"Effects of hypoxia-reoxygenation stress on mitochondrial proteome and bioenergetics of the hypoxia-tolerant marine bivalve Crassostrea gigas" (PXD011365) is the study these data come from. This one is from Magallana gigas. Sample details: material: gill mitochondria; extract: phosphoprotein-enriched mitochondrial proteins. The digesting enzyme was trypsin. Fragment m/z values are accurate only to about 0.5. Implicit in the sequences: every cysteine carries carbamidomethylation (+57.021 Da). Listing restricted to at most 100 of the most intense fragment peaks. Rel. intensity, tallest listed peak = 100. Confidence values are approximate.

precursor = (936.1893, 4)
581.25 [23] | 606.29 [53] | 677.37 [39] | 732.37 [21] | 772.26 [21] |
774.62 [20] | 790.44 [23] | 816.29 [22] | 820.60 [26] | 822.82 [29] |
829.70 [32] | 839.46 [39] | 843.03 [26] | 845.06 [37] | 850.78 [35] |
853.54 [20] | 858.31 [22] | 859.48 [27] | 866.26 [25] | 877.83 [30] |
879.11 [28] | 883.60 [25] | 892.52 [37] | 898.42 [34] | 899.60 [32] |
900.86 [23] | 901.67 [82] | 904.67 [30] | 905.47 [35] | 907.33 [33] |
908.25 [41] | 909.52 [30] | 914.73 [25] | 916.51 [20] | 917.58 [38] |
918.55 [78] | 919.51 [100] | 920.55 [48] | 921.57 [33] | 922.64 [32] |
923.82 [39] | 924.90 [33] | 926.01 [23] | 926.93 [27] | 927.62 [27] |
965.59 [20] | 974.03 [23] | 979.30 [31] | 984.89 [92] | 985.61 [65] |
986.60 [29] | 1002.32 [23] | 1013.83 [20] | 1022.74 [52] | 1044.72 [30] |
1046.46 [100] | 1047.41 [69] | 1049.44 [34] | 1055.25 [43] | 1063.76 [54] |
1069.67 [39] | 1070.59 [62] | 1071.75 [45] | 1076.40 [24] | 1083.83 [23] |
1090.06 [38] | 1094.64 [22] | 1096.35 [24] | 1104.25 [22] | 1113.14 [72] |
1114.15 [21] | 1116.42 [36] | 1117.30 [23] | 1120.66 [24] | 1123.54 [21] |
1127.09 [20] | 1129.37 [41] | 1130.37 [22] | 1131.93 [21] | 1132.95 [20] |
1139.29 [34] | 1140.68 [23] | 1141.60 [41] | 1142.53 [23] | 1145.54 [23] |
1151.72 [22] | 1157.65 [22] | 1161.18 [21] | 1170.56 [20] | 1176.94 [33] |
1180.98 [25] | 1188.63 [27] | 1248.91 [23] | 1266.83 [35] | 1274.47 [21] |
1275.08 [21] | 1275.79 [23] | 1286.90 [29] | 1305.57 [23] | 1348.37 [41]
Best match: TNIQSSTHDSVEDANTALQLYDKYQEIAAEGSDK - firm
Mass error: -0.2 ppm | Share of listed intensity explained: 15% | Bonds covered: 10 of 33 | Order not fixed by the main ion series: T1-T7, H8-V11, E12-A14, N15-L20, Y21-K23, A29-K34
Fragment ions: 919.51 (y9) | 1063.76 (b20^2+) | 606.29 (y6) | 920.55 (y9 13C) | 1129.37 (y20^2+) | 1348.37 (b24^2+) | 677.37 (y7) | 1266.83 (b23^2+) | 1286.90 (y23^2+) | 790.44 (y8) | 732.37 (b7) | 1170.56 (b11)